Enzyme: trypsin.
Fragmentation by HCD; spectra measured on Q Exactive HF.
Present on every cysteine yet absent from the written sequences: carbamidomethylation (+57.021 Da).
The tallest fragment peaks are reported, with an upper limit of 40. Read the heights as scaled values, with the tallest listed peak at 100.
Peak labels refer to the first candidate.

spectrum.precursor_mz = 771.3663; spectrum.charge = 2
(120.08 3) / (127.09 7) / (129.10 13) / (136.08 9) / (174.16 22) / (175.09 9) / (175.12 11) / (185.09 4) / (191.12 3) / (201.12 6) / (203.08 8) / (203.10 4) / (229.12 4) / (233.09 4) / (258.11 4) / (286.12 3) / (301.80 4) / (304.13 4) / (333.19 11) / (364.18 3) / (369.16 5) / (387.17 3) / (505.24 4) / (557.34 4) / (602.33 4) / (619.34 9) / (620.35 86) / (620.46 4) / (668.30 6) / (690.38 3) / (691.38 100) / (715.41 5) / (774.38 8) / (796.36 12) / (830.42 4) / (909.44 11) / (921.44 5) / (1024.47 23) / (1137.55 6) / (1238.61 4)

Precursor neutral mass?
1540.718 Da, which is the difference m/z − 1.00728 multiplied by 2.

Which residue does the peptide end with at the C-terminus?
Arginine, R.

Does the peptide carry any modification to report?
Yes. Present: deamidation on N6.

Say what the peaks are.
136.08	Imm-Y
175.09	a2
175.12	y1
203.08	b2
286.12	b3-H2O
304.13	b3
333.19	y3
387.17	b4-H2O
505.24	y5
668.30	y6
796.36	y7
909.44	y8
1024.47	y9
1137.55	y10
1238.61	y11

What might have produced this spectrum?
AMTTLN(+0.98)IQYGDSAR (confident, 99%)

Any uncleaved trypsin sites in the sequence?
No missed sites.

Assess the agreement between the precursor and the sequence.
-0.7 ppm, based on a calculated m/z of 771.3669.

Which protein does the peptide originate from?
Guanine nucleotide-binding protein G(t) subunit alpha-1 (GNAT1, P04695, Bos taurus), residues 83 to 96 (other genes whose proteins hold it: 1).

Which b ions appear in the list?
b2 and b3.